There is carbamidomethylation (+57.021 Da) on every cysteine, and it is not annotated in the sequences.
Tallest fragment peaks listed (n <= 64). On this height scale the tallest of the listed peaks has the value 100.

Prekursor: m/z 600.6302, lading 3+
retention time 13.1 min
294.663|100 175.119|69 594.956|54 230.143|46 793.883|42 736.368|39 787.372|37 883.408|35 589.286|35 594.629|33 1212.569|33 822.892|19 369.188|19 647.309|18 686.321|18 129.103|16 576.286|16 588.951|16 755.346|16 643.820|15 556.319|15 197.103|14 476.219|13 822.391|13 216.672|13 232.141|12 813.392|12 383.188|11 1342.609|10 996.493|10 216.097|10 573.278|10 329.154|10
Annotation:
175.119: y1 +R
230.143: y3²⁺ +QR
294.663: y4²⁺ +E
643.820: y12²⁺
736.368: y14²⁺ +GQ
793.883: y15²⁺ +D
329.154: b3 +GRD
755.346: b8
883.408: b10 +AG
996.493: b11 +L
1212.569: b13 +TD
813.392: b16²⁺ +EQR
686.321: y5-NH3
787.372: y6-NH3
197.103: b2-NH3
594.629: prec-H2O³⁺
594.956: prec-NH3³⁺
216.097: QS internal
Putative IDs:
- GRDGQSPGAGLTDEQRR (confident)
Calculated mass: 1798.8670 Da
Error: +1.0 ppm
Matched intensity: 71%
Bonds covered: 9 of 16
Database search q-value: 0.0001
Protein: Pyridoxamine 5'-phosphate oxidase N-terminal domain-containing protein (FRAAL3999, Q0RIM7)
Taxon: Frankia alni
Precursor neutral mass: 1798.869 Da
Order not shown by the fragments: G1-R2, G4-Q5, S6-G8, A9-G10, T12-D13, Q15-R16

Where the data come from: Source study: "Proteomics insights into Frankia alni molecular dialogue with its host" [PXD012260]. Species: Frankia alni ACN14a. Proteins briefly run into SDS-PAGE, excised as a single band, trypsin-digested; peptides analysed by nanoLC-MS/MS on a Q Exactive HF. Conditions of this sample: strain: ACN14a. Enzyme: trypsin.